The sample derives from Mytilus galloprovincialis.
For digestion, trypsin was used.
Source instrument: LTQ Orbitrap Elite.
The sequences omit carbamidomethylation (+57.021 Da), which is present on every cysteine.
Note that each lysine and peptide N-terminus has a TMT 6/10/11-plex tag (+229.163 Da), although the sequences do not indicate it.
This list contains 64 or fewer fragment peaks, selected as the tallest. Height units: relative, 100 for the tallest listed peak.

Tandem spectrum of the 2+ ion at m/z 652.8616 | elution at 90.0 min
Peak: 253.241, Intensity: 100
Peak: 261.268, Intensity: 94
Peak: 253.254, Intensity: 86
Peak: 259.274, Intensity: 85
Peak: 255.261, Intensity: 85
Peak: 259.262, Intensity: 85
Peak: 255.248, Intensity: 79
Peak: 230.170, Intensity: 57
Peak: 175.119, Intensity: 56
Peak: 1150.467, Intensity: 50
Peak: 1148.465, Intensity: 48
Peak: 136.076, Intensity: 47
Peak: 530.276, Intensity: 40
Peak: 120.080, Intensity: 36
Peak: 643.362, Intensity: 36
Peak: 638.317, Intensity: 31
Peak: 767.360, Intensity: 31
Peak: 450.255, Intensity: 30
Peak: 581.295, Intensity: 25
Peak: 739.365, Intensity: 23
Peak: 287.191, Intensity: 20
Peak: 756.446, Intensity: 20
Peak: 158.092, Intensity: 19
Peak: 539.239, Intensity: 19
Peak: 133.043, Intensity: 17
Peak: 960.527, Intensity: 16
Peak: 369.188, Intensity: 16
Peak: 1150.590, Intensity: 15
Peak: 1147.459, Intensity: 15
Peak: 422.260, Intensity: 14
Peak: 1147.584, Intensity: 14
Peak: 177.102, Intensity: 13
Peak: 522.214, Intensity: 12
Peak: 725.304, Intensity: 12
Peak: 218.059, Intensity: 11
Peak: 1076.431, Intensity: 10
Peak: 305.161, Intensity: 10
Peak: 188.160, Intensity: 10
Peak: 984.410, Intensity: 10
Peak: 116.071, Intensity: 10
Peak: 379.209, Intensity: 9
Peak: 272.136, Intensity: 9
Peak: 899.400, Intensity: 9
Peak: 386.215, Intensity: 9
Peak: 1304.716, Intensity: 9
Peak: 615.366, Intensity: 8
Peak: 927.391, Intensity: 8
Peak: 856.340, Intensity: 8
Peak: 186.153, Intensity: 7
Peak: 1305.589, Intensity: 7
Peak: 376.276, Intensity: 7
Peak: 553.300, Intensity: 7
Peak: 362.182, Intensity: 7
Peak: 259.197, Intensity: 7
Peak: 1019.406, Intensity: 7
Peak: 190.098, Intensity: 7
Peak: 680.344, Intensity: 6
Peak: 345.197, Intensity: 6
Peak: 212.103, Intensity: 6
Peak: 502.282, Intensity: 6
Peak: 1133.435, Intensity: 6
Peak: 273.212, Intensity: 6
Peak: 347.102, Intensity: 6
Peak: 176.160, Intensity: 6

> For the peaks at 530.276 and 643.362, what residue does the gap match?
The step is 113.086; leucine or isoleucine (L/I) has residue mass 113.084 and matches it.

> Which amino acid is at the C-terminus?
Arginine, symbol R.

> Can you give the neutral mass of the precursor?
From (m/z − 1.00728) × 2 we get 1303.709 Da.

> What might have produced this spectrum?
1) DGQLLYPNR, probability 99%

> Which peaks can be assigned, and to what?
136.076 (immonium Y), 158.092 (y1-NH3), 175.119 (y1), 230.170 (whole tag), 272.136 (y2-NH3), 345.197 (b1), 369.188 (y3-NH3), 386.215 (y3), 502.282 (a3), 530.276 (b3), 615.366 (a4), 643.362 (b4), 756.446 (b5), 960.527 (y8), 1304.716 (precursor)

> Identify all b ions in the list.
b1, b3, b4 and b5.

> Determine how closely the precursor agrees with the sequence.
The expected m/z is 652.8616, making the error -0.1 ppm.